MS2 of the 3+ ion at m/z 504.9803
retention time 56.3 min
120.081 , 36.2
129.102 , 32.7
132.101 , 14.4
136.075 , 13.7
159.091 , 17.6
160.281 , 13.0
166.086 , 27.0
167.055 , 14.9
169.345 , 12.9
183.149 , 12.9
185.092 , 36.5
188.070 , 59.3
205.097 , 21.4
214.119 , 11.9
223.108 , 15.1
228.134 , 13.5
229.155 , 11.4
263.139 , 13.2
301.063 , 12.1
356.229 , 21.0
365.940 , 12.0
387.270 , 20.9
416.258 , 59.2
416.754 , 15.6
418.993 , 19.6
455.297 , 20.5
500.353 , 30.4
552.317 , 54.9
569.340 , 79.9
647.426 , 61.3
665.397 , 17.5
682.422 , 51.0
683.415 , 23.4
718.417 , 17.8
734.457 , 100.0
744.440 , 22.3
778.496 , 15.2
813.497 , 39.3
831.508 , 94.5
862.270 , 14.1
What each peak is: 120.081 [b2-H2O++], 132.101 [y1+], 185.092 [PS internal], 214.119 [VN internal], 228.134 [QV internal], 356.229 [b3+], 387.270 [y3+], 416.258 [y7++], 455.297 [b4+], 500.353 [y4+], 552.317 [b5-NH3+], 569.340 [b5+], 647.426 [y5+], 665.397 [b6-NH3+], 682.422 [b6+], 734.457 [y6+], 813.497 [y7-H2O+], 831.508 [y7+]
Hits:
* KQVVNIPSFIVRL - 99%
Formula: C71H121N19O17
Calculated mass: 1511.9188 Da
Intensity explained: 65%
Bond coverage: 9 of 12
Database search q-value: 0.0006
Source protein: Small ribosomal subunit protein uS4 (RPS9, P46781)

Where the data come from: Sampled organism(s): Homo sapiens. The sample: strain: HEK 293T; extract: chymotrypsin digest. The protease used was chymotrypsin. Which instrument and fragmentation? Q Exactive and HCD.